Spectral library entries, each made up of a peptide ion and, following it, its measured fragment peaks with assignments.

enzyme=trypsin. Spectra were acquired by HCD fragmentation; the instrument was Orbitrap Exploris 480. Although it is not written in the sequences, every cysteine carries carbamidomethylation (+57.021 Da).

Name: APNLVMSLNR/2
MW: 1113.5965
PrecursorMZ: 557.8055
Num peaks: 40
120.0807 42
129.1022 78
130.0863 20
136.0759 81
141.1024 22 a(2)
143.1181 100
145.0975 21
147.1130 45
155.0816 15
171.1131 40
173.0921 18
173.1289 17
175.1193 50 y(1)
185.1648 20
199.1800 17
201.1233 26
212.1032 33
213.1596 14
215.1388 31
228.1344 56
243.1354 14
249.1612 14
260.1969 16
283.1408 17 b(3)
288.2035 20
299.1734 18
313.2238 20
325.1875 18 int. PNL
489.2787 18 y(4)
603.3071 38
620.3182 69 y(5)
629.3130 15
674.3464 79
719.3862 57 y(6)
773.4155 69
815.4836 17
832.4739 34 y(7)
943.5200 40
944.5259 42
946.5142 38 y(8)
Posterior probability: 99%

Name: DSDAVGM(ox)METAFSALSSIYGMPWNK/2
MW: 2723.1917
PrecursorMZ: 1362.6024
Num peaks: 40
129.1023 4 y(1)-H2O
203.0658 3 b(2)
205.0641 6 int. GM(ox)
256.1445 5 int. PW-CO
261.1557 20 y(2)
284.1392 9 int. PW
300.0826 6 b(3)-H2O
318.0933 18 b(3)
336.1049 3 int. GM(ox)M
389.1303 23 b(4)
398.1818 9 int. PWN
399.1692 4
447.2349 6 y(3)
465.1470 5 int. GM(ox)ME
488.1963 6 b(5)
526.2944 4
527.2707 8
544.2880 100 y(4)
628.2538 3 b(7)-CH4SO
637.2313 3
674.2425 4 b(7)-H2O
675.3344 8 y(5)
692.2540 8 b(7)
732.3519 24 y(6)
823.2848 3 b(8)
895.4141 25 y(7)
1008.4999 6 y(8)
1095.5280 10 y(9)
1106.4128 4 b(11)-H2O
1124.4270 4 b(11)
1182.5616 17 y(10)
1295.6487 10 y(11)
1366.6826 9 y(12)
1453.7168 17 y(13)
1600.7847 14 y(14)
1671.8312 8 y(15)
1772.8790 9 y(16)
1901.9064 5 y(17)
2032.9698 3 y(18)
2033.9403 3
Posterior probability: 99%